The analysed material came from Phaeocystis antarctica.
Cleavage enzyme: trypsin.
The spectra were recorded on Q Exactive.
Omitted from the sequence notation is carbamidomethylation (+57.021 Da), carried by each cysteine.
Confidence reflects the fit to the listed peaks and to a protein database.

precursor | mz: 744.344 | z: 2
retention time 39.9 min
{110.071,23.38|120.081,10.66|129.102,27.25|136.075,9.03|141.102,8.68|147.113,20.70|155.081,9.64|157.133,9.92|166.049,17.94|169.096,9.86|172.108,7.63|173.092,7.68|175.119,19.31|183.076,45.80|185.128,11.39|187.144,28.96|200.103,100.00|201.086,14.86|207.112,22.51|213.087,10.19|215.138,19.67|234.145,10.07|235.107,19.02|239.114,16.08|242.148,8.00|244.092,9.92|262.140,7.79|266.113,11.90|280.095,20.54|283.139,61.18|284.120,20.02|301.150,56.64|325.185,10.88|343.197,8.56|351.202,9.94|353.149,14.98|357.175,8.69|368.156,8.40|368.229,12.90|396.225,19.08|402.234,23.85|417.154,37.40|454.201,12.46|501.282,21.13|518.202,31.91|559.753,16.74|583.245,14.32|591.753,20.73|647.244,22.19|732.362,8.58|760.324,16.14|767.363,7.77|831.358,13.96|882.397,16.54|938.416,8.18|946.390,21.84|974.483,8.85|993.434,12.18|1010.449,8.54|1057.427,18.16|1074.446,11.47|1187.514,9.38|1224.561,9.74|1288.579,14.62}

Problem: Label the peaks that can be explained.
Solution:
- y2 +M(ox)N, 280.095
- y3 +H, 417.154
- y4 +T, 518.202
- y5 +E, 647.244
- y6 +I, 760.324
- y7 +A, 831.358
- y8 +D, 946.390
- y9 +Q, 1074.446
- y11 +TL, 1288.579
- b2 +AQ, 200.103
- b3 +T, 301.150
- y4-CH4SO, 454.201
- y5-CH4SO, 583.245
- y7-CH4SO, 767.363
- y8-CH4SO, 882.397
- y9-CH4SO, 1010.449
- y9-NH3, 1057.427
- b2-NH3, 183.076
- b3-H2O, 283.139
- b3-NH3, 284.120
- b4-H2O, 396.225
- a2, 172.108
- internal AI-CO, 157.133
- internal AI, 185.128
- internal TL-CO, 187.144
- internal TL, 215.138
- internal TH, 239.114
- internal LQ, 242.148
- internal QD, 244.092
- internal QTL-H2O, 325.185
- internal QTL, 343.197
- internal LQD, 357.175
- internal ETH, 368.156
- immonium H, 110.071

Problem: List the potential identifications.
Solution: AQTLQDAIETHM(ox)N - 99%

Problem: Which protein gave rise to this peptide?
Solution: Thioredoxin domain-containing protein (PANT1444_LOCUS9304, A0A7S0HKB6), residues 137 to 149.

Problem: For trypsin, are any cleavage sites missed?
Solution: There are none.